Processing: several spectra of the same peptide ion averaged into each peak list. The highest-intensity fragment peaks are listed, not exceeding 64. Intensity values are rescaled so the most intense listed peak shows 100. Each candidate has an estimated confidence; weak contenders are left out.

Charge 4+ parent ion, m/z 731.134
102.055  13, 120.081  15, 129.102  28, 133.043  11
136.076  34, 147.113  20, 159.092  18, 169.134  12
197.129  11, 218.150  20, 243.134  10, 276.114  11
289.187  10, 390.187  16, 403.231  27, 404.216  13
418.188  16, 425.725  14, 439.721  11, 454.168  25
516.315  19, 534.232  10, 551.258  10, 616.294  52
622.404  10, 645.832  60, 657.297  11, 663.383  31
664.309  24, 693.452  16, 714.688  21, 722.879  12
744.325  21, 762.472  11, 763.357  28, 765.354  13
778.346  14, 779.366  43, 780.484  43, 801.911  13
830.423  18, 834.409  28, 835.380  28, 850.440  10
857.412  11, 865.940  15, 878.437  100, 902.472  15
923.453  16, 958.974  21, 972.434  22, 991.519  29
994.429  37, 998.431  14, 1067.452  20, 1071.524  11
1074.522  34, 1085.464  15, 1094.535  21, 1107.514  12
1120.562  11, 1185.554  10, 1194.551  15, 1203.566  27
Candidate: ARPILAASPQADAGPSLRDQIM(ox)ALDEAK (90%)
Elemental formula: C124H209N37O42S | Calculated mass: 2920.5077 Da | Intensity explained: 15% | Bond coverage: 9 of 27
Explained peaks:
  129.10 y1-H2O
  958.97 y18++
  714.69 y20+++
  147.11 y1
  218.15 y2
  830.42 y15++
  923.45 y17++
  865.94 y16++
  801.91 y14++
  102.06 immonium E
  1071.52 y20++
  622.40 b6

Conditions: The sample originates from Escherichia coli. MS2 fragmentation method: HCD.